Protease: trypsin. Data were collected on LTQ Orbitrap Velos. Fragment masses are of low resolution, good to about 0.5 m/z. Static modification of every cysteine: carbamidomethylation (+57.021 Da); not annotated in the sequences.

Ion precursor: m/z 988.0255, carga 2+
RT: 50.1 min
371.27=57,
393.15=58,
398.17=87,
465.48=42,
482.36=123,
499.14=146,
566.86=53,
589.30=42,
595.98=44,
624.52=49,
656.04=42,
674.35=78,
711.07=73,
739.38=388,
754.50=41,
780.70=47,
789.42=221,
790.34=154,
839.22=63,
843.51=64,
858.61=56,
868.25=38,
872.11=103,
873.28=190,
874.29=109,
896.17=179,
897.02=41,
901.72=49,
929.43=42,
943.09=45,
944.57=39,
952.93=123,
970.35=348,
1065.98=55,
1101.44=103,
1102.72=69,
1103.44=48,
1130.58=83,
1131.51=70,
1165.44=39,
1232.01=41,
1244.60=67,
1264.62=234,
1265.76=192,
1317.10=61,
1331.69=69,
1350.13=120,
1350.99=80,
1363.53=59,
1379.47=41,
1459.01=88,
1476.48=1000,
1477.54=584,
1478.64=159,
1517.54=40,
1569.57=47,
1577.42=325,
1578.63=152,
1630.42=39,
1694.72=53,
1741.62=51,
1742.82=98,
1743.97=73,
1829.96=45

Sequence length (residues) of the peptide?
Residue count: 18.

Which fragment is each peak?
1476.48 y13; 1477.54 y13 isotope; 739.38 y13++; 1577.42 y14; 1264.62 y11; 789.42 y7 or y14++; 1265.76 y11 isotope; 896.17 y16++; 499.14 b5; 952.93 y17++; 482.36 b5-NH3; 1101.44 y10; 398.17 b4; 711.07 b7; 1741.62 b16; 589.30 y5; 1379.47 y12

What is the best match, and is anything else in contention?
ALNVTPDYSPKAEELLSK, probability 0.99

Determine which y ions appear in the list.
y5, y10, y11, y12, y13, y14, y16 and y17.

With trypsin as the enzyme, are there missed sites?
The count is 1, after K11.

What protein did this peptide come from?
Tetratricopeptide repeat protein 5 (TTC5, Q8N0Z6), residues 77 to 94.